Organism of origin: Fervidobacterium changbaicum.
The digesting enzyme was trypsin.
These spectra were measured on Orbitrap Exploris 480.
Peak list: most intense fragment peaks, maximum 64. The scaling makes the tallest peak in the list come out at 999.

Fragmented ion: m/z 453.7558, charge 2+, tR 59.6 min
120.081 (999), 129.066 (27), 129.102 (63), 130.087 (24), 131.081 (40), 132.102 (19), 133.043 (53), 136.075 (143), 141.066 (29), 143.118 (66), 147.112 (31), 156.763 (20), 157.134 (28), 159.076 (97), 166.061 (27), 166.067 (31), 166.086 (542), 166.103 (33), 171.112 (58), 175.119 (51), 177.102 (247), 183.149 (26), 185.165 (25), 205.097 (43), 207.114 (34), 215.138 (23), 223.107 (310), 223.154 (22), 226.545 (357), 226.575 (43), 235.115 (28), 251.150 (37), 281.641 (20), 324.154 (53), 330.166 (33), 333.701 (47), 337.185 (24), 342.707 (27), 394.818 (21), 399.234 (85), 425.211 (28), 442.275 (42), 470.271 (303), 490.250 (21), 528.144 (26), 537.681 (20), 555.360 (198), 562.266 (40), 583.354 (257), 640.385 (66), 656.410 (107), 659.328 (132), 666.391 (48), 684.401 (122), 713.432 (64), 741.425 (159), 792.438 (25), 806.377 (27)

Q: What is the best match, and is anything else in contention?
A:
* RIEAITGF (95%)

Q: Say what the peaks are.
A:
120.081: F immonium
131.081: int(TG-CO)
141.066: int(TG-H2O)
159.076: int(TG)
166.086: y1
205.097: y2-H2O
215.138: int(IT)
223.107: y2
324.154: y3
333.701: b6-H2O++
342.707: b6++
399.234: b3
442.275: a4
470.271: b4
555.360: a5
583.354: b5
656.410: a6
666.391: b6-H2O
684.401: b6
713.432: a7
741.425: b7

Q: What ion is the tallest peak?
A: The m/z 120.081 peak is F immonium, meaning the immonium ion of phenylalanine.